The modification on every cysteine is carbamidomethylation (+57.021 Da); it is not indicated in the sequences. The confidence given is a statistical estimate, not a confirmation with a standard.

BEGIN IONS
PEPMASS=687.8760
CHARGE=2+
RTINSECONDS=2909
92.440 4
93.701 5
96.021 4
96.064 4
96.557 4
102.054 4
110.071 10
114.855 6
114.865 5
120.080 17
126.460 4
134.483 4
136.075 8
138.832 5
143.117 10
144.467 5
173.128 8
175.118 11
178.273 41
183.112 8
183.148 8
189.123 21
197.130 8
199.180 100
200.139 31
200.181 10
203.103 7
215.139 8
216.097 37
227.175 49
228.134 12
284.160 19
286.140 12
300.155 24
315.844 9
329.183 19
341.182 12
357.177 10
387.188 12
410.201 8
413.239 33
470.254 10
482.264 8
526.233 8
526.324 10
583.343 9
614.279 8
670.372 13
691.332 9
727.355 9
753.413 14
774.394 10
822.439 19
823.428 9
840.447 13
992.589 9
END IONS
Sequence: LIADLGSTSITNLG - 90%
Mods: none; Matched intensity: 47%; Backbone bonds with an ion: 6 of 13; Protein's organism: Homo sapiens; Stretches of unproven order: A3-D4, T8-N12, L13-G14
Assignments:
199.180	a2
227.175	b2
413.239	b4
300.155	IAD internal
189.123	y2
329.183	ITN internal
753.413	b8-H2O
840.447	b9-H2O
670.372	b7
387.188	y4-NH3
286.140	y3-NH3
526.324	b5
357.177	ADLG internal
200.181	a2 isotope
774.394	y8-H2O
583.343	b6

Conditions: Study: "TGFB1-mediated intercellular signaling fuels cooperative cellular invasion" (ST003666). Sampled organism(s): Homo sapiens. Recorded for this sample: material: conditioned medium; strain: leader subpopulation. Protein cleavage by trypsin. Recorded with HCD fragmentation (instrument: Thermo Orbitrap Fusion Lumos Tribrid).